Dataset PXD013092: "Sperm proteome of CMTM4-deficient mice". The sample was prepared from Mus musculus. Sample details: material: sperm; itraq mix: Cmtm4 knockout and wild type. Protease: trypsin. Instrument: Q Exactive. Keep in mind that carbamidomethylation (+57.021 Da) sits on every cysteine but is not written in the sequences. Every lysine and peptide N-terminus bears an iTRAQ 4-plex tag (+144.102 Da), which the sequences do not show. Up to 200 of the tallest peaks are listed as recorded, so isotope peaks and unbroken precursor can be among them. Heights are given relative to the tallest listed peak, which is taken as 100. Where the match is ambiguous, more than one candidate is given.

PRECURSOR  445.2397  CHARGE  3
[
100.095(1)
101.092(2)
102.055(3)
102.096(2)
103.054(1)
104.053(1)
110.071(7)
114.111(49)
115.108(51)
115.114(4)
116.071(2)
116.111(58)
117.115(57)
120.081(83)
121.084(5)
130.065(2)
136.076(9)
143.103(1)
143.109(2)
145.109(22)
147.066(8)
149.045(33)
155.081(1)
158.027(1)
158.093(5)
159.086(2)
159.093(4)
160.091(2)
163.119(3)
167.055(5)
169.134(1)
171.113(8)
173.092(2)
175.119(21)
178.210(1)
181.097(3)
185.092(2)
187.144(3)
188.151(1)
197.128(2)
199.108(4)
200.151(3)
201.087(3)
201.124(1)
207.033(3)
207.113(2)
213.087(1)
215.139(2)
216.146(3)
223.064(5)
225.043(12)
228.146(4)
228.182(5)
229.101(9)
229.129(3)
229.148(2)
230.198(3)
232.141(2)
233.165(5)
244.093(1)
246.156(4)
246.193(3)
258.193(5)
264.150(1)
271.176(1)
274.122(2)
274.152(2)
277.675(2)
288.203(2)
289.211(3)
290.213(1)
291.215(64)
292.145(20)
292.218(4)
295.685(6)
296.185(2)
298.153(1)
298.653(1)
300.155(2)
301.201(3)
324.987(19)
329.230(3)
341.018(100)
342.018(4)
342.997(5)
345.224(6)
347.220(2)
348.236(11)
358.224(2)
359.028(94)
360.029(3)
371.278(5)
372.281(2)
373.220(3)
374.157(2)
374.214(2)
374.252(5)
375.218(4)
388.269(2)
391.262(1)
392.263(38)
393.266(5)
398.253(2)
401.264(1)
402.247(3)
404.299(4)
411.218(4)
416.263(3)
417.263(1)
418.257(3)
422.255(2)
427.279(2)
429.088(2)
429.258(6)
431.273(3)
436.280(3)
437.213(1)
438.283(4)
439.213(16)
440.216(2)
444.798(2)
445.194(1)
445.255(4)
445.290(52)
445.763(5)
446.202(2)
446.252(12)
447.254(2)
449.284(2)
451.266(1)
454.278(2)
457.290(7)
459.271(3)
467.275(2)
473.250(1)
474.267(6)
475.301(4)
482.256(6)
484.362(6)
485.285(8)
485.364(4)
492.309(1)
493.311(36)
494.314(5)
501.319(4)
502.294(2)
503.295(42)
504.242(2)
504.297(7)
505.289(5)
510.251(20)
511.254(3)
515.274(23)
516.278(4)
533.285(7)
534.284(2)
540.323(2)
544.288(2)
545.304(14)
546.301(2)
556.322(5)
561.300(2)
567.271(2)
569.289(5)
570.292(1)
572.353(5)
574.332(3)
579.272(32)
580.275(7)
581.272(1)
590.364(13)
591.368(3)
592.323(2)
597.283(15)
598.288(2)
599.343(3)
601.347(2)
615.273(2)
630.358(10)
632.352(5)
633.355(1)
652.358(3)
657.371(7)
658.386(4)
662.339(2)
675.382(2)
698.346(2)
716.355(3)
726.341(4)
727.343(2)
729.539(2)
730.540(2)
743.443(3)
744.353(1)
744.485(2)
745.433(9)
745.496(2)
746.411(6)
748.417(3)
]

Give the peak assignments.
imm. F 120.081 | y1 291.215 | tag reporter 116.111 | tag reporter 117.115 | tag reporter 115.108 | tag reporter 114.111 | y2 392.263 | y3 493.311 | b4-H2O 579.272 | cleaved tag 145.109 | b3 510.251 | b1 292.145 | b2 439.213 | b4 597.283 | y4 590.364 | b3-CH4SO 446.252 | b4-CH4SO 533.285 | b4-H2O M+1 580.275 | a3 482.256 | y4 2+ 295.685 | y3 M+1 494.314 | y4-H2O 572.353 | a4 569.289 | y2-H2O 374.252 | imm. F M+1 121.084 | y2 M+1 393.266 | y1 M+1 292.218 | b5-H2O 726.341 | b2-CH4SO 375.218 | a2 411.218 | y3-H2O 475.301 | tag reporter 115.114 | a5 716.355 | b3 M+1 511.254 | y4 M+1 591.368 | b4 M+1 598.288 | b3-CH4SO M+1 447.254 | b2 M+1 440.216 | b4-CH4SO M+1 534.284 | PTT internal 300.155 | y4 2+ M+1 296.185 | b5-H2O M+1 727.343 | a1 264.150 | imm. M 104.053 | a4 M+1 570.292 | b5 744.353

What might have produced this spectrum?
M(ox)FASFPTTK
Est. probability: 0.99

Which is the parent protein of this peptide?
Hemoglobin subunit alpha (Hba, P01942), residues 33 to 41; it is shared, with other genes numbering 8.